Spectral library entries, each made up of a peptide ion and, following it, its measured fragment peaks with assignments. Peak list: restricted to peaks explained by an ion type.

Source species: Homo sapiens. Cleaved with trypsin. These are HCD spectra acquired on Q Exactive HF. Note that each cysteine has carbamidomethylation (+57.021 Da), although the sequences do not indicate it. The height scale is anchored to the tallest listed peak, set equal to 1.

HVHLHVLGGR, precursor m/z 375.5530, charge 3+
<peaks>
  (158.093,0.237) "y1-NH3"
  (175.119,1.000) "y1"
  (209.140,0.325) "a2"
  (237.135,0.317) "b2"
  (289.164,0.293) "y3"
  (312.670,0.253) "b5++"
  (356.183,0.214) "b3-H2O"
  (402.246,0.669) "y4"
  (487.277,0.169) "b4"
  (501.315,0.454) "y5"
  (638.375,0.227) "y6"
</peaks>
P(correct): 99%